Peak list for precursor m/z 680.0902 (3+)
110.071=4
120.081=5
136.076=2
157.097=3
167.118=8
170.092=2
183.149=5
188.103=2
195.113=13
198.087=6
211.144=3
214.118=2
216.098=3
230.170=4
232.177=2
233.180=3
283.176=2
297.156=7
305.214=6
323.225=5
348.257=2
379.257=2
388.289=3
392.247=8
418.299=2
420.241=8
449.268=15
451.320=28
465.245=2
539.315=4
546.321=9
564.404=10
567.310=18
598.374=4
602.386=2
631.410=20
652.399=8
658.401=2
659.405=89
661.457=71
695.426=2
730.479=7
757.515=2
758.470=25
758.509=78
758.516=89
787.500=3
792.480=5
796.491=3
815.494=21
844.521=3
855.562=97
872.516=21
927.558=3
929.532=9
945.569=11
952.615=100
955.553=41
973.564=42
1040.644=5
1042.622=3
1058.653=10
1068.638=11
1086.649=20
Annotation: 451.320 is y(1) +K[+304.2071], 564.404 is y(2) +I, 661.457 is y(3) +P, 758.509 is y(4) +P, 855.562 is y(5) +P, 952.615 is y(6) +P, 392.247 is b(1) +[+304.2071]-S, 449.268 is b(2) +G, 546.321 is b(3) +P, 659.405 is b(4) +I, 758.470 is b(5) +V, 815.494 is b(6) +G, 872.516 is b(7) +G, 973.564 is b(8) +T, 1086.649 is b(9) +L, 955.553 is b(8)-H2O, 1068.638 is b(9)-H2O, 631.410 is a(4), 730.479 is a(5), 787.500 is a(6), 844.521 is a(7), 945.569 is a(8), 1058.653 is a(9), 157.097 is internal VG, 167.118 is internal PP-CO, 183.149 is internal PI-CO, 195.113 is internal PP, 198.087 is internal GGT-H2O, 211.144 is internal PI, 214.118 is internal VGG, 216.098 is internal GGT, 305.214 is tag ion
Best candidate: [+304.2071]-SGPIVGGTLPPPPIK[+304.2071], very strong, 99%
Theoretical neutral mass: 2037.2483 Da
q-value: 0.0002
Protein: YTH domain-containing family protein (Ythdf1, F7F2Q6)
Location: 279-293
Species: Rattus norvegicus

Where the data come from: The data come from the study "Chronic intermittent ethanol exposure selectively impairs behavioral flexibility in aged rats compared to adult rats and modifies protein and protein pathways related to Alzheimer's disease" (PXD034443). Sampled organism(s): Rattus norvegicus. Sample conditions: material: hippocampus; time: aged (70 weeks old at start); tmt mix: ethanol gavage and water gavage rats; fraction: 14. The digestion used trypsin. Data were collected on Q Exactive HF.